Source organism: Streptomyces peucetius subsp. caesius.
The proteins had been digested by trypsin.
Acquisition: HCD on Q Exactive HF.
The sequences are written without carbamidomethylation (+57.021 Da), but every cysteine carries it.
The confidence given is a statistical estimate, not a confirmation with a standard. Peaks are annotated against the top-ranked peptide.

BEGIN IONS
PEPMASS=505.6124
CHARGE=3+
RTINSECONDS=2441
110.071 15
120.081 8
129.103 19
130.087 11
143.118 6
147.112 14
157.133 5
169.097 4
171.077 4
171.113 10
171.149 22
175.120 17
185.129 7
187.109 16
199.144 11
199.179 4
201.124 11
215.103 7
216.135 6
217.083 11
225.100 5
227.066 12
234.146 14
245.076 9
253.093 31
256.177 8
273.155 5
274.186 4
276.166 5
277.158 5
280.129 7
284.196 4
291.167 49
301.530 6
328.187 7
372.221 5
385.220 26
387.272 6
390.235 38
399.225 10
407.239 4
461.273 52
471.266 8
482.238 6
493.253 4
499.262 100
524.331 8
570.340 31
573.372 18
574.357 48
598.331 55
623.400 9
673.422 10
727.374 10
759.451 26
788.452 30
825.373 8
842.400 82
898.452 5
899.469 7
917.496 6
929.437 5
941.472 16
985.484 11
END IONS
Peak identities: y1 147.112, y2 234.146, y3 291.167, y4 390.235, y5 461.273, y6 574.357, y7 673.422, y8 788.452, y9 917.496, b2 256.177, b3 385.220, b4 499.262, b5 598.331, b6 727.374, b7 842.400, b8 941.472, y1-18 129.103, y1-17 130.087, y2-18 216.135, y3-18 273.155, y4-18 372.221, y4-17^2 187.109, b4-17 482.238, b7-17 825.373, a4 471.266, a5 570.340, internal-AV-28 143.118, internal-LA-28 157.133, internal-AV 171.113, internal-LA 185.129, internal-DV 215.103, internal-ED-28 217.083, internal-ED-18 227.066, internal-ED 245.076, internal-VLA 284.196, internal-DVL 328.187, internal-DVLA 399.225
Leading candidate: RVENVEDVLAVGSK - confident
Elemental formula: C64H111N19O23 | Matched intensity: 74% | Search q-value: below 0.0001 | Species: Streptomyces peucetius